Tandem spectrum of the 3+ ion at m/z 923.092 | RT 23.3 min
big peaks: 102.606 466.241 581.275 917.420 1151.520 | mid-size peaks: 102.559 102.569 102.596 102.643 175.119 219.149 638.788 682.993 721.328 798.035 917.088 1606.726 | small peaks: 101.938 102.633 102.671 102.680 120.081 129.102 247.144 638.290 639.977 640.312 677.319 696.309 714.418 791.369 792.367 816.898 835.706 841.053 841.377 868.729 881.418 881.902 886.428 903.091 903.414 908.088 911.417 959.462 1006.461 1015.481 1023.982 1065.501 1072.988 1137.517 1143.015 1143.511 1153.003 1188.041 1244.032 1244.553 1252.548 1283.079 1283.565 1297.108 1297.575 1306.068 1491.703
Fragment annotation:
| m/z | ion |
|---|---|
| 175.119 | y1 |
| 466.241 | y4 |
| 581.275 | y5 |
| 638.290 | y6 |
| 638.788 | y11²⁺ |
| 816.898 | y14²⁺ |
| 881.418 | y15²⁺ |
| 959.462 | y16²⁺ |
| 1023.982 | y17²⁺ |
| 798.035 | y20³⁺ |
| 841.053 | y21³⁺ |
| 247.144 | b2 |
| 1006.461 | b8 |
| 1491.703 | b12 |
| 1606.726 | b13 |
| 1065.501 | b17²⁺ |
| 1151.520 | b19²⁺ |
| 1015.481 | y17-NH3²⁺ |
| 1072.988 | y18-NH3²⁺ |
| 1137.517 | y19-NH3²⁺ |
| 1188.041 | y20-NH3²⁺ |
| 1252.548 | y21-NH3²⁺ |
| 1143.015 | b19-NH3²⁺ |
| 219.149 | a2 |
| 917.088 | parent-H2O³⁺ |
| 917.420 | parent-NH3³⁺ |
| 120.081 | Imm-F |
| 1143.511 | b19-NH3²⁺ 13C |
Best match: FVETEDEREVKEDGYFRGDSGFR
Confidence: very strong
Modified residues: none
Molecular formula: C120H175N33O43
Theoretical neutral mass: 2766.2522 Da
Backbone bonds with an ion: 12 of 22
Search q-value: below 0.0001

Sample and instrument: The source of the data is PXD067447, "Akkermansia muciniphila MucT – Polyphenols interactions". Species sampled: Akkermansia muciniphila ATCC BAA-835. Experimental condition: strain: MucT (ATCC BAA-835); material: cells; medium: basal medium; treatment: vehicle control; time: 12 h. enzyme=trypsin. Instrument = Orbitrap Exploris 480; fragmentation = HCD.